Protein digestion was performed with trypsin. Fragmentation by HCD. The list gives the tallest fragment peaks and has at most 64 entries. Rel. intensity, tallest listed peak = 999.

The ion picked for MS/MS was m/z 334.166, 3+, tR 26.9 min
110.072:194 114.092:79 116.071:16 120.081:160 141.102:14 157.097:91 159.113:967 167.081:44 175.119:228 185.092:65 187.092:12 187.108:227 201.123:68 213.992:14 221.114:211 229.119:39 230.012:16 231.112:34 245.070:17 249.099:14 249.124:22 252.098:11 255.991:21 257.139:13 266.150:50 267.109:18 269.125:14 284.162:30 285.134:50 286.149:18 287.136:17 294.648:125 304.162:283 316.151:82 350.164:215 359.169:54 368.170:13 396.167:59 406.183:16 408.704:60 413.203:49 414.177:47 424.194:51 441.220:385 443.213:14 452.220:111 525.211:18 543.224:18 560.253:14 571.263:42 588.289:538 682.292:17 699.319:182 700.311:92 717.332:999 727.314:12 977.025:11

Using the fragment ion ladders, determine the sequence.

From precursor m/z 334.166 and charge 3+, the neutral mass comes to 999.476 Da.

The y series goes from the C-terminus, and its starting value is water plus a proton (19.018):
y1 175.119: +156.101 = R
y2 304.162: +129.043 = E
y3 441.220: +137.058 = H
y4 588.289: +147.069 = F
y5 717.332: +129.043 = E
Spacing between the final y ion and MH+: 283.15 = possibly P + W

The b-ion series, read from the N-terminus, with a start of 1.007 (one proton):
b2 185.092: +184.085 = possibly P + S
b3 284.162: +99.070 = V
b4 413.203: +129.041 = E

Result: [184.085 Da]VEFHER, incomplete where a mass is shown.

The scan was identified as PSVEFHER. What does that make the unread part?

PS accounts for the 184.085 gap (calc. 184.085).
The peptide's calculated mass is 999.477 Da.

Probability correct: 99%
Peak identities:
717.332 → y(5)
159.113 → int. SV-CO
588.289 → y(4)
441.220 → y(3)
304.162 → y(2)
175.119 → y(1)
187.108 → int. SV
350.164 → y(5)-H2O++
221.114 → y(3)++
110.072 → H immonium
699.319 → y(5)-H2O
120.081 → F immonium
294.648 → y(4)++
452.220 → y(7)++
700.311 → y(5)-NH3
157.097 → a(2)
316.151 → int. SVE
201.123 → int. VE-CO
185.092 → b(2)
408.704 → y(6)++
396.167 → int. EFH-H2O
359.169 → y(5)++
424.194 → y(3)-NH3
285.134 → int. FH
266.150 → b(3)-H2O
413.203 → b(4)
414.177 → int. EFH
167.081 → b(2)-H2O
571.263 → y(4)-NH3
229.119 → int. VE
284.162 → b(3)
286.149 → y(2)-H2O
267.109 → int. HE
287.136 → y(2)-NH3
443.213 → y(7)-H2O++
249.099 → int. HE-H2O
257.139 → int. FH-CO